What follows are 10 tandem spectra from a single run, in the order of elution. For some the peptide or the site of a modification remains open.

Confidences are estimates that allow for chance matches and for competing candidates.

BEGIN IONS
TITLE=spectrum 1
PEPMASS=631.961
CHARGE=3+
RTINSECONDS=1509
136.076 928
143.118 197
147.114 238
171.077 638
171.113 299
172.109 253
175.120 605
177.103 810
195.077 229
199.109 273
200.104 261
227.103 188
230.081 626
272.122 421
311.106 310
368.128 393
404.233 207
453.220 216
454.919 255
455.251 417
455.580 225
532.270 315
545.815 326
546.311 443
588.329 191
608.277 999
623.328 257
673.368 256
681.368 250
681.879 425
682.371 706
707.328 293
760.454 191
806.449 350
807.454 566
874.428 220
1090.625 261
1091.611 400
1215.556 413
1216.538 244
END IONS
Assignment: YM(ox)GLPTPEDNLDH(cam)YR, 70%
Interpreted peaks: imm Y at 136.076; y1+ at 175.120; b2+ at 311.106; b3+ at 368.128; y3+ at 532.270; y9++ at 608.277; y11++ at 707.328; y6+ at 874.428; y9+ at 1215.556

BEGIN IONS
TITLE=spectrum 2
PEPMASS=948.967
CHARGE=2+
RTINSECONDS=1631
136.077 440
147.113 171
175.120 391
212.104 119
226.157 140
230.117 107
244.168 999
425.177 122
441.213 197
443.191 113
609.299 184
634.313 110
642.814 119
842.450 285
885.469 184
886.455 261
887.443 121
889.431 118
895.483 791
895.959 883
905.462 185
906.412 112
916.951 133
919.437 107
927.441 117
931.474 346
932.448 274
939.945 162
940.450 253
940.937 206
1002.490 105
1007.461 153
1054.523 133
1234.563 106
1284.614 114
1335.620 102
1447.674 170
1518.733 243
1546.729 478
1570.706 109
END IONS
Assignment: IAEFTTNLTEEEEK(fo)SK, 15%; IAEFTTNLTEEEEKS(fo)K, 10%; IAEFTTNLTEEEEKSK(fo), 5%
The fragments leave the site open.
Interpreted peaks under the best match: y1+ at 147.113; y7+ at 906.412; precursor-H2O++ at 939.945; precursor-NH3++ at 940.450; y8+ at 1007.461; y10+ at 1234.563; y11+ at 1335.620

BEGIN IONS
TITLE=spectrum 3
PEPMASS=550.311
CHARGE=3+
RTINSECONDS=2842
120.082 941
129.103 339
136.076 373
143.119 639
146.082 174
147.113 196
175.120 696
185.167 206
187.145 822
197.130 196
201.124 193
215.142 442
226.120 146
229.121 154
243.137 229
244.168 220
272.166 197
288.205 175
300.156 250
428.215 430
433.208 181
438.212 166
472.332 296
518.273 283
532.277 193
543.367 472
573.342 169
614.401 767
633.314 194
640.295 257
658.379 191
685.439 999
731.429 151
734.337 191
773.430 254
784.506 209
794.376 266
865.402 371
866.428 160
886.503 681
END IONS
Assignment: (cam)-LEQPDPGAVAAAAILR, 65%; LE(cam)QPDPGAVAAAAILR, 10%
The fragments leave the site open.
Interpreted peaks under the best match: a1+ at 143.119; y1+ at 175.120; int. QP at 226.120; y2+ at 288.205; b2+ at 300.156; b3+ at 428.215; y4+ at 472.332; y5+ at 543.367; y6+ at 614.401; b5+ at 640.295; y7+ at 685.439; y8+ at 784.506; b7+ at 794.376; b8+ at 865.402

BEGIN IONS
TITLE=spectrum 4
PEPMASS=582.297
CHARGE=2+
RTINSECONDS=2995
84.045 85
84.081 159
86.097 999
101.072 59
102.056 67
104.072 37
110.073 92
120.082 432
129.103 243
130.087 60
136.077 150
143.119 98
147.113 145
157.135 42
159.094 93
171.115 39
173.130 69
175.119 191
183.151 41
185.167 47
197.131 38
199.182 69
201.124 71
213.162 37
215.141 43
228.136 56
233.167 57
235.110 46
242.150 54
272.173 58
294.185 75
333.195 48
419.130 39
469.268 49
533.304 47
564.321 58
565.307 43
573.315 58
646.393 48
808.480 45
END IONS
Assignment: (fo)-M(ox)NEVISLWK, 70%
Interpreted peaks: imm E-H2O at 84.045; imm K-NH3 at 84.081; imm L/I at 86.097; imm E at 102.056; y1-H2O+ at 129.103; y1-NH3+ at 130.087; y1+ at 147.113; imm W at 159.094; y2+ at 333.195; b3+ at 419.130; y4+ at 533.304; y5+ at 646.393

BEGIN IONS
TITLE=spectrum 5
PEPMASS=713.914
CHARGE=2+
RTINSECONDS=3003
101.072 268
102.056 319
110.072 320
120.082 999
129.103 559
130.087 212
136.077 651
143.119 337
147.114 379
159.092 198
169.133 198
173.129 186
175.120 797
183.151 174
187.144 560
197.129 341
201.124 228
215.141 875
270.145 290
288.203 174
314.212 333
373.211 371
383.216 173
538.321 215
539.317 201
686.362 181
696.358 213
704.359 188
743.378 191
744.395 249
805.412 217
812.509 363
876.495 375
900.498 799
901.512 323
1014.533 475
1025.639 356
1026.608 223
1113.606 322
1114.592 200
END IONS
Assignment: TLVVNPWLTQ(deam)VR, 75%
Interpreted peaks: imm W at 159.092; y1+ at 175.120; a2+ at 187.144; b2-H2O+ at 197.129; b2+ at 215.141; b3+ at 314.212; y7+ at 900.498; y8+ at 1014.533; y9+ at 1113.606

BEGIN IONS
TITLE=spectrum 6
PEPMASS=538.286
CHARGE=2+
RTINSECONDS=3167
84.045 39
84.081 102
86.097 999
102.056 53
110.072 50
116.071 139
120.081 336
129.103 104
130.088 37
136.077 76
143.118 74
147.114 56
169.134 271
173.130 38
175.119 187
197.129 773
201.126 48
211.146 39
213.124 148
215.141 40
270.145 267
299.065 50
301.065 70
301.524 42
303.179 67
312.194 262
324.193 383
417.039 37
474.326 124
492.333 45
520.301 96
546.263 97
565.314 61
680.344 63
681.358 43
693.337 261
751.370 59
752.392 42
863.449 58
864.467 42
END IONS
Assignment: (fo)-LAGLFNEQR, 85%
Modifications: formylation on the N-terminus
Interpreted peaks: imm E-H2O at 84.045; imm L/I at 86.097; imm E at 102.056; imm F at 120.081; y1+ at 175.119; b2+ at 213.124; b3+ at 270.145; y2+ at 303.179; y4+ at 546.263; y5+ at 693.337; y7+ at 863.449

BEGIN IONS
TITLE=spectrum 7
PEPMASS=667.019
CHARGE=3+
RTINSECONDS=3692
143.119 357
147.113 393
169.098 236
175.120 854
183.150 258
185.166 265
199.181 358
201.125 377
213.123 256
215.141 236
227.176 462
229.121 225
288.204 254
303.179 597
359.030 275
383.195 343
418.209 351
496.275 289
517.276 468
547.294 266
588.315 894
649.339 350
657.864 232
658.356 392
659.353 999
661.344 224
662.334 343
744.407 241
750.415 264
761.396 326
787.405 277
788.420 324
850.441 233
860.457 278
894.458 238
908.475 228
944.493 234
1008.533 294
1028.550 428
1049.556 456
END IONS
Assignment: (fo)-LASTLVHLGEYQAAVDGAR, 85%
Modifications: formylation on the N-terminus
Interpreted peaks: y1+ at 175.120; b2+ at 213.123; int. TL at 215.141; y3+ at 303.179; b4-H2O+ at 383.195; y4+ at 418.209; b5-H2O+ at 496.275; y5+ at 517.276; y6+ at 588.315; y7+ at 659.353; precursor-NH3+++ at 661.344; b12-NH3++ at 662.334; b7+ at 750.415; y8+ at 787.405; y16++ at 850.441; b10+ at 1049.556

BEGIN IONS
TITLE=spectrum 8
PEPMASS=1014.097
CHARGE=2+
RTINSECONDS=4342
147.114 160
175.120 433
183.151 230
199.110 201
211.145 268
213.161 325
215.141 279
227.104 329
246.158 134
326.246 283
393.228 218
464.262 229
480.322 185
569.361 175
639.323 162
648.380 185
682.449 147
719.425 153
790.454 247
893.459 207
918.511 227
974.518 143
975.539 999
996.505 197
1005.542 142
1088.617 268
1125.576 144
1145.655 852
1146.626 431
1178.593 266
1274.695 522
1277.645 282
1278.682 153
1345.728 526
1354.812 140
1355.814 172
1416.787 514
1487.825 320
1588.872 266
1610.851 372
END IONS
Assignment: VIILTAAAQ(deam)GIGQAAALAFAR, 98%
Modifications: deamidation on Q9
Interpreted peaks: y1+ at 175.120; b2+ at 213.161; int. LT at 215.141; y2+ at 246.158; b3+ at 326.246; y3+ at 393.228; y4+ at 464.262; y6+ at 648.380; b7+ at 682.449; y7+ at 719.425; y8+ at 790.454; y9+ at 918.511; y10+ at 975.539; y11+ at 1088.617; y12+ at 1145.655; y13+ at 1274.695; y14+ at 1345.728; y15+ at 1416.787; y16+ at 1487.825; y17+ at 1588.872

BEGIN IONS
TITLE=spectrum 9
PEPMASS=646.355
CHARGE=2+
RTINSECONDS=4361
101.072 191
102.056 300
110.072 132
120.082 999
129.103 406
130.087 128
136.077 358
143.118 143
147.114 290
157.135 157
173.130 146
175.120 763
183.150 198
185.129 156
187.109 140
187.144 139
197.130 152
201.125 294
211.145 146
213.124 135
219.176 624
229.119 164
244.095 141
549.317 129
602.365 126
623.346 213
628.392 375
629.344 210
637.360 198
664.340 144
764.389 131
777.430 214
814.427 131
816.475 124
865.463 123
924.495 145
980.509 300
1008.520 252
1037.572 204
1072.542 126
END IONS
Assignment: (fo)-IAVDELFTSLR, 80%
Interpreted peaks: imm E at 102.056; imm F at 120.082; y1+ at 175.120; a2+ at 185.129; b2+ at 213.124; y8+ at 980.509

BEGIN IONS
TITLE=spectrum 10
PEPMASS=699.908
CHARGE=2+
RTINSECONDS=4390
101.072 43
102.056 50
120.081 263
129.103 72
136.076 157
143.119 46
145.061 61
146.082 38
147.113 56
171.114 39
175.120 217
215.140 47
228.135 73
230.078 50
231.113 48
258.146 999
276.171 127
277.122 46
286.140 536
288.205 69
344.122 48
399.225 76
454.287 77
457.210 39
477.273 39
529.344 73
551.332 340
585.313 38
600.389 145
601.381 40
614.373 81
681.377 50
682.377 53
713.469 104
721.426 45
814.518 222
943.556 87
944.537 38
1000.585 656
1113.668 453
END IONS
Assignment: (cam)-DLLGETLAQLIR, 50%; D(cam)LLGETLAQLIR, 20%
The fragments leave the site open.
Interpreted peaks under the best match: imm Q at 101.072; imm E at 102.056; int. LG-CO at 143.119; a1+ at 145.061; int. LG at 171.114; y1+ at 175.120; int. TL at 215.140; a2+ at 258.146; b2+ at 286.140; y2+ at 288.205; b3+ at 399.225; y4+ at 529.344; y5+ at 600.389; y6+ at 713.469; y7+ at 814.518; y8+ at 943.556; y9+ at 1000.585; y10+ at 1113.668

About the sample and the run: The origin of the sample is Homo sapiens. Pediatric focal segmental glomerulosclerosis patients were compared by steroid response to find proteins and pathways linked to steroid resistance. Formalin-fixed paraffin-embedded renal biopsies from steroid-sensitive and steroid-resistant patients were profiled by label-free LC-MS/MS proteomics. Conditions of this sample: material: kidney biopsy, formalin-fixed paraffin-embedded; clinical group: focal segmental glomerulosclerosis (children). Protein digestion was performed with trypsin. Acquisition details: instrument Q Exactive HF, fragmentation HCD.